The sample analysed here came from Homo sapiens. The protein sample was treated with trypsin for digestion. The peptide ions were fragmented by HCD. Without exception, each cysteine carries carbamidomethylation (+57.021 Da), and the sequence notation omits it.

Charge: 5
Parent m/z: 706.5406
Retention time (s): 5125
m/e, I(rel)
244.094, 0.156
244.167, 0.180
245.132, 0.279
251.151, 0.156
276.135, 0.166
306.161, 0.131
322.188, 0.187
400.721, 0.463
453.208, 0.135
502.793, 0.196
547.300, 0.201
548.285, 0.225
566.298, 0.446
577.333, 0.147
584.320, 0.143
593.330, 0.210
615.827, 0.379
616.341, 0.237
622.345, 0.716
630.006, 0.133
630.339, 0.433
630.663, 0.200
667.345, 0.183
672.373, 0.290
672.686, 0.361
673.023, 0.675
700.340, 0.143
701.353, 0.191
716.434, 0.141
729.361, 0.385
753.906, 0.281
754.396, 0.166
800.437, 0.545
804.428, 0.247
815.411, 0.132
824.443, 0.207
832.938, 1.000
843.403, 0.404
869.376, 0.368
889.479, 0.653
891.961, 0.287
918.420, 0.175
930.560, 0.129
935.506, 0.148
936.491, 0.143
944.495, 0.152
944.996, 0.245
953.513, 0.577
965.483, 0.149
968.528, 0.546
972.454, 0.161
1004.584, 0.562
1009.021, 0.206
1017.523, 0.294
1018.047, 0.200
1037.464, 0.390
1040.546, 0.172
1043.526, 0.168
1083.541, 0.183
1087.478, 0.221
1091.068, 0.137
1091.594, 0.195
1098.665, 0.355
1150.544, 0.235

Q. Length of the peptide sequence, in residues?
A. Length: 29 residues.

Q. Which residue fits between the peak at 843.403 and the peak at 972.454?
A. The gap amounts to 129.051; the matching residue is glutamate (E) at residue mass 129.043.

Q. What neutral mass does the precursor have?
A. 3527.667 Da, from (m/z − 1.00728) × 5.

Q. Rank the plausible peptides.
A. {"LHDSLYNEDCTFQQLGTYIHSIRDPVHNR": "99%"}

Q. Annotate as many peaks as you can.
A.
int. NE: 244.094
b_2: 251.151
int. FQ: 276.135
b_4: 453.208
y_9++: 547.300
b_5-H2O: 548.285
b_5: 566.298
y_15+++: 593.330
y_10++: 615.827
y_5: 622.345
y_11++: 672.373
b_6: 729.361
y_12++: 753.906
y_13++: 804.428
a_7: 815.411
y_14++: 832.938
b_7: 843.403
y_15++: 889.479
y_16-H2O++: 944.495
y_16-NH3++: 944.996
y_16++: 953.513
b_8: 972.454
y_17-NH3++: 1009.021
b_9: 1087.478
y_18++: 1091.068

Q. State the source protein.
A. Anaphase-promoting complex subunit 1 (ANAPC1, Q9H1A4), residues 566 to 594.

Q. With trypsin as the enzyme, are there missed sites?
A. The enzyme failed to cut after R23, giving a count of 1.

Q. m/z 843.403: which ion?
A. m/z 843.403 is assigned as b_7, that is, the first 7 residues (LHDSLYN), charge 1+.